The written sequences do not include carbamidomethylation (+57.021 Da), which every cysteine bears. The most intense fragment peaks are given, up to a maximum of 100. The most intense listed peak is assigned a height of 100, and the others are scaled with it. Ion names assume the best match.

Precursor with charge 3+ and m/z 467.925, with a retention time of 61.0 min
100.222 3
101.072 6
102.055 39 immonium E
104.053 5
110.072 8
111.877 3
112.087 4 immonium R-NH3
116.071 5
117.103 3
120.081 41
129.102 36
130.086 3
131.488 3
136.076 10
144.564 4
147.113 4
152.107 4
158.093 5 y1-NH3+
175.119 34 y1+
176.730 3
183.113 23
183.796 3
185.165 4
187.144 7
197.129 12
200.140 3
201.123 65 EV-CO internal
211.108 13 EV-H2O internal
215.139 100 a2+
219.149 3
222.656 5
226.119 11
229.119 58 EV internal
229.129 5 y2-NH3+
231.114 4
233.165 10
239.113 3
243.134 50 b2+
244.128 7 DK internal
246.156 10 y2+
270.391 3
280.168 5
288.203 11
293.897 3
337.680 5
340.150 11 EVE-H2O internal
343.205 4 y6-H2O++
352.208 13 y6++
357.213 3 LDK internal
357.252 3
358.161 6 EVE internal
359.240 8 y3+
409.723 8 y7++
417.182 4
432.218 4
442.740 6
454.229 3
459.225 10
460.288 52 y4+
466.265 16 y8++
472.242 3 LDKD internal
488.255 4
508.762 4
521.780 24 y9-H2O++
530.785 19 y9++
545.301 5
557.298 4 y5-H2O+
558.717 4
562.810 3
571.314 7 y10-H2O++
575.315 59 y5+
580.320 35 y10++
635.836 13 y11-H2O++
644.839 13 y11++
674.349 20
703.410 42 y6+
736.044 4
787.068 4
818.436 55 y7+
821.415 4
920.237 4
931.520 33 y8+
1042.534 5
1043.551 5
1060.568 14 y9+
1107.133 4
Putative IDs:
#1 LEVELDKDTLAR, 0.99
Modifications: none
Elemental formula: C60H104N16O22
Theoretical neutral mass: 1400.7511 Da
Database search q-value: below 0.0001
Source protein: AAA+ ATPase domain-containing protein (afg3l2, A0A8P4KQC7)
Location: 495-506
Order not shown by the fragments: none

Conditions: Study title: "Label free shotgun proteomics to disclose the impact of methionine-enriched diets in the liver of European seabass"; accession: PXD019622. Species of origin: Dicentrarchus labrax. The proteins underwent trypsin digestion. Which instrument? Q Exactive.